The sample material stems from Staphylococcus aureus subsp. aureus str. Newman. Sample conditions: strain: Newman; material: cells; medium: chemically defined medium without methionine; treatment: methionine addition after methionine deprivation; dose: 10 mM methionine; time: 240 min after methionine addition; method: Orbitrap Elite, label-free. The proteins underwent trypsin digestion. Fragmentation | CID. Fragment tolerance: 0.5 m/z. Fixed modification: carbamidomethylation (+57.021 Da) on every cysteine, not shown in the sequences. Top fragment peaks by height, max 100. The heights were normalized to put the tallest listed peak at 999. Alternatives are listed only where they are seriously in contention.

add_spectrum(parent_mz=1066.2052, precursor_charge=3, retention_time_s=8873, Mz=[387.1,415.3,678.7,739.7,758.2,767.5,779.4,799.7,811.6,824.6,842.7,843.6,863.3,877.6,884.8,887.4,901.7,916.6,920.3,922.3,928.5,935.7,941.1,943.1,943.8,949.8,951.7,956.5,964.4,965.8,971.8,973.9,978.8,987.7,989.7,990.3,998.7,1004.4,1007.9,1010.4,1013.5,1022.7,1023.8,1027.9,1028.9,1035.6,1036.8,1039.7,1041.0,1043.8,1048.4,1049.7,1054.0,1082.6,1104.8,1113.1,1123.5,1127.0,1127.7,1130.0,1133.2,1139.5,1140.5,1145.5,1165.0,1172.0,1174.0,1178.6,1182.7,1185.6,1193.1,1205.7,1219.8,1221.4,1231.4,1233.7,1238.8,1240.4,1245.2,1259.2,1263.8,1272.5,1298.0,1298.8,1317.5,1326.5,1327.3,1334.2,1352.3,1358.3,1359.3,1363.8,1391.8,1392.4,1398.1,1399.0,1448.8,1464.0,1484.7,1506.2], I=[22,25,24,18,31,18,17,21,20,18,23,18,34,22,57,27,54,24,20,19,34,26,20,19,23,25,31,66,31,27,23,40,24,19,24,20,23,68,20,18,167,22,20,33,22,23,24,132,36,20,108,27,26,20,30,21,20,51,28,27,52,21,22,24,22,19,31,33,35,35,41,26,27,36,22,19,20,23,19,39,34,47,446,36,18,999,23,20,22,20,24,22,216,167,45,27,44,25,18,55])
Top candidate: SVDIMGPLMDLLSASVEEKPYNEPGIVHR
Certainty: 90%
Molecular formula: C140H226N36O45S2
Error: -0.2 ppm
Bond coverage: 6 of 28
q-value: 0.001
From protein: Putative pyruvate, phosphate dikinase regulatory protein (NWMN_1466, A6QHA6)
Protein positions: 87-115
Precursor neutral mass: 3195.594 Da
Residues whose order the peaks leave open: S1-I4, P7-L11, S13-A14, S15-R29
What each peak is:
mz,ion
415.3,b4
877.6,y15^2
956.5,y17^2
1013.5,y18^2
1048.4,b20-H2O^2 or b20-NH3^2
1298.0,y23^2
1326.5,y24^2
1391.8,y25^2